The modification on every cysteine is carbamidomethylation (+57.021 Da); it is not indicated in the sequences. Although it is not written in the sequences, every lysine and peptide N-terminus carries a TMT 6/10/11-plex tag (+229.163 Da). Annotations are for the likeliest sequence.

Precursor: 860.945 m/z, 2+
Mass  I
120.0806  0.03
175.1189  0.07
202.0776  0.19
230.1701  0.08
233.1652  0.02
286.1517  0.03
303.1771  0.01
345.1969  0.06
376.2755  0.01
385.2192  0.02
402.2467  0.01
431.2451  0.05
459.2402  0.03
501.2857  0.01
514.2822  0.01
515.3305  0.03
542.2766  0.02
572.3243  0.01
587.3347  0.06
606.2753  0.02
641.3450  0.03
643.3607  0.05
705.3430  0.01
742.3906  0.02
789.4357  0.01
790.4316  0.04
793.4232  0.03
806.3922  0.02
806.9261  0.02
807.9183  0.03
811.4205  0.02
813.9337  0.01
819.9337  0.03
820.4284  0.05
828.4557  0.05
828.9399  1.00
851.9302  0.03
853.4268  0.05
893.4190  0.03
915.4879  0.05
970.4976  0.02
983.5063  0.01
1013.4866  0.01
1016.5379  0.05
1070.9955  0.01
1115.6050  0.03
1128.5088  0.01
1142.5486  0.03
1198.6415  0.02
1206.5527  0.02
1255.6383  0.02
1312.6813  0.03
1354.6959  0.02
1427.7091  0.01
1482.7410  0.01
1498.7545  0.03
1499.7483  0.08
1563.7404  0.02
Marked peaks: 175.1189 y1, 303.1771 y2, 402.2467 y3, 515.3305 y4, 828.4557 y7, 915.4879 y8, 1016.5379 y9, 1115.6050 y10, 345.1969 b1, 459.2402 b2, 606.2753 b3, 705.3430 b4, 806.3922 b5, 893.4190 b6, 1206.5527 b9, 286.1517 y2-NH3, 385.2192 y3-NH3, 1198.6415 y11-CH4SO, 1312.6813 y12-CH4SO, 542.2766 b3-CH4SO, 641.3450 b4-CH4SO, 742.3906 b5-CH4SO, 1142.5486 b9-CH4SO, 1255.6383 b10-CH4SO, 1354.6959 b11-CH4SO, 431.2451 a2, 828.9399 precursor-CH4SO++, 851.9302 precursor-H2O++, 230.1701 tag ion
ID: DNM(+15.99)VTSPSELVQR
P(correct): 0.99
Calculated mass: 1719.8664 Da
Explained intensity: 67%
Bonds covered: 10 of 12
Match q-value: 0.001
Precursor neutral mass: 1719.875 Da

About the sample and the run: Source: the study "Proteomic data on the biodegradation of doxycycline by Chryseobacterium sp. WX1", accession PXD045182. The biological source of the sample is Chryseobacterium sp. P567. Conditions of this sample: strain: WX1; material: cells; time: 24 h; medium: doxycycline degradation medium. Digest: trypsin. Recorded with HCD fragmentation (instrument: Orbitrap Exploris 480).